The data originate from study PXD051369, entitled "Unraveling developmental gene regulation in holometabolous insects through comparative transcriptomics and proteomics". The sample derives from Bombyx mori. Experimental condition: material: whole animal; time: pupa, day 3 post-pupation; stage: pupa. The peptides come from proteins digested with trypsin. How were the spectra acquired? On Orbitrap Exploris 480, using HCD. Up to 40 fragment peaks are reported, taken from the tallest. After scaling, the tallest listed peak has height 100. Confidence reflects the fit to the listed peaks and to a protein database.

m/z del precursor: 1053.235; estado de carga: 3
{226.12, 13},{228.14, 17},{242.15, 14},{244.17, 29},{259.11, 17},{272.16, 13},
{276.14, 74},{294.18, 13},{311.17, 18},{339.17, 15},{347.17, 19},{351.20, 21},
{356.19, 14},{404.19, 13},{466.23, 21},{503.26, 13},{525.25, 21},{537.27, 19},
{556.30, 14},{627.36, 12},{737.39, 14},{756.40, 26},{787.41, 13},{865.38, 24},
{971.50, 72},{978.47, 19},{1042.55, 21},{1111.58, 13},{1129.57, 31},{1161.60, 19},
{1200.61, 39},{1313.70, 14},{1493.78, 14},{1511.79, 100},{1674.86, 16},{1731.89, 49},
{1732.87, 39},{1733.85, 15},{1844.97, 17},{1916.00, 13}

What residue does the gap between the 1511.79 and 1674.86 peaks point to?
The residue matching the gap of 163.07 is tyrosine (Y), residue mass 163.06.

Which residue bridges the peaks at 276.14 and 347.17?
A gap of 71.03 fits alanine (A), residue mass 71.04.

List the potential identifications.
FQAGVANVAALSLAIGYPTIASAPHSIAN(+0.98)GFK, confident

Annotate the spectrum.
internal-AGV	228.14
internal-VAA	242.15
b2-NH3	259.11
internal-ALS	272.16
b2	276.14
y2	294.18
b3	347.17
y3	351.20
internal-QAGV	356.19
b4	404.19
y4	466.23
b5	503.26
y5	537.27
y7	737.39
y15++	756.40
b8	787.41
y9	971.50
y10	1042.55
b12-H2O	1111.58
y11	1129.57
y12	1200.61
y13	1313.70
y15-H2O	1493.78
y15	1511.79
y16	1674.86
y17	1731.89
y19	1916.00

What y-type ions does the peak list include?
y2, y3, y4, y5, y7, y9, y10, y11, y12, y13, y15, y16, y17 and y19.